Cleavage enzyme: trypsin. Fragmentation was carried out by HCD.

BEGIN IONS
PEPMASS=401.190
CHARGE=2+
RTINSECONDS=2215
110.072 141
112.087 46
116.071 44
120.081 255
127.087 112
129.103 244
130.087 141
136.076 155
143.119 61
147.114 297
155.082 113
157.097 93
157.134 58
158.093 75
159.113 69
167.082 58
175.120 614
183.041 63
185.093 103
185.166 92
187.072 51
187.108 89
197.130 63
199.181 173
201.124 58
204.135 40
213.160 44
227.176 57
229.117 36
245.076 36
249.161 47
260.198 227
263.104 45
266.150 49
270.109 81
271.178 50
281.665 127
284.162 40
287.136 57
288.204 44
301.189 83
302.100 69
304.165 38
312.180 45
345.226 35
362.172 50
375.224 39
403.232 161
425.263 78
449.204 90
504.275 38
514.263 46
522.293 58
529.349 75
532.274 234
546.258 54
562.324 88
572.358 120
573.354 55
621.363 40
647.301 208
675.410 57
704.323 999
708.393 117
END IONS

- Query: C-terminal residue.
  R (arginine).

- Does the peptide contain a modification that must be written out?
  Modifications to report: none.

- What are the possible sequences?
  1. PGDEVER: very high

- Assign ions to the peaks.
  y(1) at 175.120 | y(2) at 304.165 | y(3) at 403.232 | y(4) at 532.274 | y(5) at 647.301 | y(6) at 704.323 | b(2) at 155.082 | b(3) at 270.109 | y(1)-NH3 at 158.093 | y(2)-NH3 at 287.136 | y(4)-H2O at 514.263 | a(2) at 127.087 | int(GDE) at 302.100 | imm. R-NH3 at 112.087

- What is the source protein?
  Glucan endo-1,3-beta-D-glucosidase (LOC123080844, A0A3B6H6V6), residues 304 to 310 (other genes whose proteins hold it: 3).

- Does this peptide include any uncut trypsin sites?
  No missed sites.

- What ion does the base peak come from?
  At m/z 704.323: y(6), corresponding to the last 6 residues (GDEVER), charge 1+.